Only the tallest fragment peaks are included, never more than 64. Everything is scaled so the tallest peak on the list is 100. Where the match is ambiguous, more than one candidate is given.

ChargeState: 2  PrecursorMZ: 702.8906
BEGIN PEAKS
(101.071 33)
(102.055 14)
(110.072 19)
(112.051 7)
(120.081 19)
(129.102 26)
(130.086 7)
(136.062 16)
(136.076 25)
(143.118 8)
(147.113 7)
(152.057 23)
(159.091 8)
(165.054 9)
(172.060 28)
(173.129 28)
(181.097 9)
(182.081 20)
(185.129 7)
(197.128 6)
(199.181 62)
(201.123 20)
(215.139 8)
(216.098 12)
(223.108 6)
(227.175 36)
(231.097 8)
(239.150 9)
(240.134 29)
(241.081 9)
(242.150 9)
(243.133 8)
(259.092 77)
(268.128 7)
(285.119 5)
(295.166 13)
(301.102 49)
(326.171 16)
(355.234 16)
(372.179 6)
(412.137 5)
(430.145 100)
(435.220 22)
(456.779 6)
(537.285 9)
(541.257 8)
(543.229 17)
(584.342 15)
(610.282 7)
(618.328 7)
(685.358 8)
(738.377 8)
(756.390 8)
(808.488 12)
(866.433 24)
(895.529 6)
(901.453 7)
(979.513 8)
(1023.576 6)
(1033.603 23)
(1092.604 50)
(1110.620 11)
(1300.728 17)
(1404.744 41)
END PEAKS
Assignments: 101.071 = immonium Q, 136.076 = immonium Y, 182.081 = y1, 199.181 = a2, 227.175 = b2, 295.166 = y2, 326.171 = int(PLD), 355.234 = b3, 541.257 = int(PLDSQ), 808.488 = b7, 895.529 = b8, 1023.576 = b9, 1092.604 = b10-H2O, 1110.620 = b10
Possible sequences:
1) LLQKPLDSQSIY	almost certain
Mods: none
Precursor mass error: +0.4 ppm
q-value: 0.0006
Source protein: Secretogranin-2 (Scg2, Q03517)
Protein's organism: Mus musculus

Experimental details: This sample is of Mus musculus origin. Islets (~100 per mouse) lysed in RIPA, ethanol-precipitated, reduced/alkylated (TCEP/CAA), trypsin digested; nanoLC on 50 cm C18 column, 180 min gradient, Q Exactive Plus, top-10 data-dependent HCD, triplicate injections. Experimental condition: strain: NOD; material: pancreatic islets. Protein cleavage by trypsin. The peak lists were processed by MaxQuant, which moves fragments of known charge to their 1+ m/z.